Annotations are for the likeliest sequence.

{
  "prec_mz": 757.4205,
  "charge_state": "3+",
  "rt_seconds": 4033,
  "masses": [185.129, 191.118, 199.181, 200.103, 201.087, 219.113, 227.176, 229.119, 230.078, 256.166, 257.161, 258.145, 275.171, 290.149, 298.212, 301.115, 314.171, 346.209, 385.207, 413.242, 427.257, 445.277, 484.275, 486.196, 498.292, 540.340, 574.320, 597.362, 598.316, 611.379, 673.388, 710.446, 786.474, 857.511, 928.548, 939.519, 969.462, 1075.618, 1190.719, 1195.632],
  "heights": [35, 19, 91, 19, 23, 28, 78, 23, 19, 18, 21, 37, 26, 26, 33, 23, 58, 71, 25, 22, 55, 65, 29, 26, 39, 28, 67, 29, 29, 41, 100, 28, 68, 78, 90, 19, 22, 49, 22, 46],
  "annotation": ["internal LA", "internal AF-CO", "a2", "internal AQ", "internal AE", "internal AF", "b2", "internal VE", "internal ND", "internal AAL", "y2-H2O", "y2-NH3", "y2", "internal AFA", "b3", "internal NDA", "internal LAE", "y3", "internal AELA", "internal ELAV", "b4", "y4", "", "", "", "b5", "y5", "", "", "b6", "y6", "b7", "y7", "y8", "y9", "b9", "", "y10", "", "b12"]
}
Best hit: ILAELAVNDANAFAALVEVAQK (confidence 0.99)
Theoretical neutral mass: 2269.2318 Da; Precursor mass error: +3.5 ppm; Cleavages seen: 16 of 21; Precursor neutral mass: 2269.240 Da; Stretches of unproven order: N8-D9, A10-A12, Q21-K22

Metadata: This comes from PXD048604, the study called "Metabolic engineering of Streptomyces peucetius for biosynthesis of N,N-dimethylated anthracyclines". Taxonomy: Streptomyces peucetius subsp. caesius. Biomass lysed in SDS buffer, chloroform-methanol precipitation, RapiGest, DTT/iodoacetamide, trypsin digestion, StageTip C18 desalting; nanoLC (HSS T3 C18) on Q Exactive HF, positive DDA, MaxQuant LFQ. The proteins had been digested by trypsin. Instrument: Q Exactive HF (fragmentation by HCD).